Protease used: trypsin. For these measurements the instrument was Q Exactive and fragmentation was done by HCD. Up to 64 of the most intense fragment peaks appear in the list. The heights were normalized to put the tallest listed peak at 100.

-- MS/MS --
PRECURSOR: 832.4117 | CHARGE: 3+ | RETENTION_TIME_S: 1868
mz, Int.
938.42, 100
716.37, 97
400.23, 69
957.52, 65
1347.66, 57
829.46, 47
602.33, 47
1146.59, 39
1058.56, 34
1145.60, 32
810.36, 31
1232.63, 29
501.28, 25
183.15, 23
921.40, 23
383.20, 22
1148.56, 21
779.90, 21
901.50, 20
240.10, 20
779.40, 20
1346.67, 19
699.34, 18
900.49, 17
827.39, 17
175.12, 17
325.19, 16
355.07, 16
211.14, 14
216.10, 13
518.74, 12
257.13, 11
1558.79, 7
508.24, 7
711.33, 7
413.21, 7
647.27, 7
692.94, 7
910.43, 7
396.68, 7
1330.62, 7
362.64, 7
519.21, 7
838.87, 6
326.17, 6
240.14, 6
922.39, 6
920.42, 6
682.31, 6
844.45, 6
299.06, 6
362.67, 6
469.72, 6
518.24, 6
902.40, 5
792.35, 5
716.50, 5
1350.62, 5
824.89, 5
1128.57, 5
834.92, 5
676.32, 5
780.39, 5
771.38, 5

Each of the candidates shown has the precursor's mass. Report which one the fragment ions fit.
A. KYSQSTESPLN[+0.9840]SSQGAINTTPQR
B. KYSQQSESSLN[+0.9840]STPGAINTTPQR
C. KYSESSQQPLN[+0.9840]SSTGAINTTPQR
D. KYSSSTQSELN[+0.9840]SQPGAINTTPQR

C - KYSESSQQPLN[+0.9840]SSTGAINTTPQR. How many b and y ions match? 8 for A, 11 for B, 21 for C and 8 for D.

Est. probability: 0.98
Interpreted peaks: 175.12 y1 | 183.15 int. PL-CO | 211.14 int. PL | 216.10 int. SQ | 257.13 int. QQ | 326.17 int. PLN[+0.9840] | 383.20 y3-NH3 | 396.68 b7-H2O++ | 400.23 y3 | 413.21 int. PLN[+0.9840]S | 469.72 b8++ | 501.28 y4 | 508.24 b4 | 518.24 b9++ | 602.33 y5 | 682.31 b6 | 699.34 y6-NH3 | 716.37 y6 | 779.40 y15++ | 779.90 y15++ isotope | 792.35 b7-H2O | 810.36 b7 | 829.46 y7 | 834.92 y16-NH3++ | 900.49 y8 | 910.43 a8 | 920.42 b8-H2O | 921.40 b8-NH3 | 938.42 b8 | 957.52 y9 | 1058.56 y10 | 1128.57 y11-NH3 | 1145.60 y11 | 1148.56 b10 | 1232.63 y12 | 1330.62 y13-NH3 | 1347.66 y13 | 1350.62 b12